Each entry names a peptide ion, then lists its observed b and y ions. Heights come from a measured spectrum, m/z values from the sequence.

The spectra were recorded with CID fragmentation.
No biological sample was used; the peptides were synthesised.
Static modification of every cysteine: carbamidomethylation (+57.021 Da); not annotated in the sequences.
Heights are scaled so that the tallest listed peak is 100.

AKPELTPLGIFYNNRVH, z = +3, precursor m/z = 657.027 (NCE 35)
200.139 2 b2
255.145 1 y2
263.148 1 y4^2
320.170 1 y5^2
320.687 1 b6^2
369.213 1 b7^2
401.701 1 y6^2
411.246 1 y3
425.755 1 b8^2
426.235 1 b4
454.266 1 b9^2
475.236 2 y7^2
510.808 1 b10^2
525.289 1 y4
531.778 1 y8^2
539.319 1 b5
560.288 1 y9^2
616.830 1 y10^2
639.332 1 y5
640.366 1 b6
665.357 2 y11^2
665.874 2 b12^2
715.881 3 y12^2
722.895 1 b13^2
737.419 1 b7
772.423 4 y13^2
779.917 1 b14^2
802.395 2 y6
836.944 2 y14^2
850.503 1 b8
857.967 1 b15^2
885.470 100 y15^2
907.502 7 b16^2
907.525 7 b9
949.464 2 y7
949.518 2 y16^2
1020.609 1 b10
1062.548 1 y8
1119.569 1 y9
1167.677 1 b11
1232.653 1 y10
1329.706 1 y11
1330.741 1 b12
1430.754 1 y12

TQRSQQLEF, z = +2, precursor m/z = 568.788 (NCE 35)
166.086 2 y1
230.114 3 b2
237.127 1 b4^2
295.129 5 y2
301.156 1 b5^2
365.186 2 b6^2
386.215 7 b3
408.213 5 y3
421.728 10 b7^2
473.247 6 b4
486.249 100 b8^2
518.265 3 y8^2
536.271 14 y4
601.305 5 b5
664.330 1 y5
729.364 12 b6
751.362 3 y6
842.448 26 b7
907.463 4 y7
971.490 6 b8
1035.522 1 y8

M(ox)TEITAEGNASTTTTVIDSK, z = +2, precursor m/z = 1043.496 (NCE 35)
349.172 18 y3
378.133 8 b3
462.256 48 y4
491.217 14 b4
561.324 16 y5
562.296 7 y11^2
592.265 11 b5
619.317 1 y12^2
647.828 1 y13^2
662.372 29 y6
663.302 16 b6
712.349 2 y14^2
763.420 33 y7
792.344 26 b7
798.392 4 y16^2
849.366 11 b8
864.467 34 y8
963.409 16 b9
965.515 48 y9
1034.446 46 b10
1052.547 54 y10
1121.478 15 b11
1123.584 41 y11
1222.526 6 b12
1237.627 25 y12
1294.649 100 y13
1323.573 8 b13
1423.691 58 y14
1424.621 51 b14
1494.728 35 y15
1525.669 7 b15
1595.776 44 y16
1624.737 18 b16
1708.860 10 y17
1737.821 18 b17
1837.903 1 y18
1852.848 10 b18
1939.880 1 b19

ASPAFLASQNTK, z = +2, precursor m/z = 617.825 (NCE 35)
248.160 5 y2
256.129 2 b3
324.669 1 y6^2
327.166 13 b4
362.203 22 y3
381.211 1 y7^2
454.745 1 y8^2
474.235 37 b5
490.262 28 y4
490.264 28 y9^2
538.790 8 y10^2
577.294 100 y5
582.306 8 y11^2
587.319 69 b6
648.331 94 y6
658.356 69 b7
745.388 22 b8
761.415 67 y7
873.446 20 b9
908.484 39 y8
979.521 5 y9
987.489 9 b10
1076.573 10 y10
1088.537 15 b11
1163.605 1 y11

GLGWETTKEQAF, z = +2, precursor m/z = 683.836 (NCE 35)
228.134 1 b3
237.123 13 y2
362.187 1 y6^2
365.182 2 y3
414.214 12 b4
437.227 1 b8^2
477.232 1 y8^2
494.225 5 y4
543.256 13 b5
565.777 26 b10^2
570.272 27 y9^2
598.783 11 y10^2
601.296 100 b11^2
622.320 17 y5
644.304 13 b6
655.325 6 y11^2
723.367 17 y6
745.352 8 b7
824.415 33 y7
873.446 14 b8
953.457 34 y8
1002.489 14 b9
1130.548 48 b10
1139.537 4 y9
1196.558 4 y10
1201.585 6 b11